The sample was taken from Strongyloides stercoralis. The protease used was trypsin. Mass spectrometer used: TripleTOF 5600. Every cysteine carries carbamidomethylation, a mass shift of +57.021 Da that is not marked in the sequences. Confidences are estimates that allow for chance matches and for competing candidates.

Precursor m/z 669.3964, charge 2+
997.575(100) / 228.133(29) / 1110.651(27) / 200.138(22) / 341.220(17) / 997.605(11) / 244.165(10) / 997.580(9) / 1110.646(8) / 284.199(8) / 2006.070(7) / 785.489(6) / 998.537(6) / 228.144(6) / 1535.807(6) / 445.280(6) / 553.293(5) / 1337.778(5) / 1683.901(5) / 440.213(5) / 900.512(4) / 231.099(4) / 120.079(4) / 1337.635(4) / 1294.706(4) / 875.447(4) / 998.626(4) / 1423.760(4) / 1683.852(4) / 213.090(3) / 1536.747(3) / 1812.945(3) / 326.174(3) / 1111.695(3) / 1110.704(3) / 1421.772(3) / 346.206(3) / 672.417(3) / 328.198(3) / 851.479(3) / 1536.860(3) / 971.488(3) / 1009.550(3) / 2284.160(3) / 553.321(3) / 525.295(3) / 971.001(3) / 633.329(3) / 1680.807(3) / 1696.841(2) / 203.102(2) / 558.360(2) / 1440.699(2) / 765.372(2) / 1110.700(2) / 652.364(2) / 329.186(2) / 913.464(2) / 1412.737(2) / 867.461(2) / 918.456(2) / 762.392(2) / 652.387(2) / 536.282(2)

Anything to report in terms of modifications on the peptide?
Modifications to report: none.

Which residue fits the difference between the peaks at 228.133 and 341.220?
The residue matching the gap of 113.087 is leucine or isoleucine (L/I), residue mass 113.084.

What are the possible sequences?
{"NILPDLNLVQAK": "99%"}

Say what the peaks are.
346.21 y3+; 445.28 y4+; 558.36 y5+; 672.42 y6+; 785.49 y7+; 900.51 y8+; 997.58 y9+; 1110.65 y10+; 228.13 b2+; 341.22 b3+; 553.29 b5+; 329.19 y3-NH3+; 328.20 y6-NH3++; 536.28 b5-NH3+; 200.14 a2+; 1337.78 parent+; 440.21 internal-PDLN; 652.36 internal-PDLNLV